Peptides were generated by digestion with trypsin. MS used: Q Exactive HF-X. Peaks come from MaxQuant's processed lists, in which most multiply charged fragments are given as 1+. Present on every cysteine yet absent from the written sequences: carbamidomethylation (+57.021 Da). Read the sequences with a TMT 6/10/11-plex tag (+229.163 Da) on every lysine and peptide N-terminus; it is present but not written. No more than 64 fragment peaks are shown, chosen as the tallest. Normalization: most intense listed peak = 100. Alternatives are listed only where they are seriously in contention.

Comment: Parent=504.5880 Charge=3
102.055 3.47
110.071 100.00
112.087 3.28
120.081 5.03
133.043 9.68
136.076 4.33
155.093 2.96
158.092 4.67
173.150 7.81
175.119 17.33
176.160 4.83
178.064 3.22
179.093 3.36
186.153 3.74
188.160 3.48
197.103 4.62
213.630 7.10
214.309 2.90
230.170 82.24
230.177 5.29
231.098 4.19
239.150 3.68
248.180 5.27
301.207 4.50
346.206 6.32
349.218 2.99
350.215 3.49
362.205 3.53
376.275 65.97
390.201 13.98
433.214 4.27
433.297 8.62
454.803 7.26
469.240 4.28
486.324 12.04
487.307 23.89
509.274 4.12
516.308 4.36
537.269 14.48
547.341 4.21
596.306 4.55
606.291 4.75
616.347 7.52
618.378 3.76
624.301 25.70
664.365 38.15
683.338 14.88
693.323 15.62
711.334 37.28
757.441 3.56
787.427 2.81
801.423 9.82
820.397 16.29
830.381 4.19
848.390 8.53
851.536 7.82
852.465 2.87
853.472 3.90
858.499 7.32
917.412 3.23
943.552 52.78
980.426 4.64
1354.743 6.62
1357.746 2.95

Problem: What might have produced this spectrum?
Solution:
1. CFSSHCQK | 99%

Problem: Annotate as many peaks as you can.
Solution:
110.071  immonium H
230.170  whole tag
376.275  y1
664.365  y3
711.334  b4
624.301  b3
487.307  y2-17
820.397  a5
693.323  b4-18
683.338  a4
537.269  b2
390.201  b1
486.324  y2-18
801.423  y4
133.043  immonium C(cam)
848.390  b5
120.081  immonium F
606.291  b3-18
596.306  a3
830.381  b5-18
509.274  a2
362.205  a1

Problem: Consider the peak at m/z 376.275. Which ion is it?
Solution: m/z 376.275, ion y1, the last residue (K), charge 1+.

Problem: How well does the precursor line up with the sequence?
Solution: The theoretical m/z is 504.5882, which gives an error of -0.3 ppm.

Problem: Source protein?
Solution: Transcription regulator protein BACH1 (BACH1, O14867), residues 145 to 152.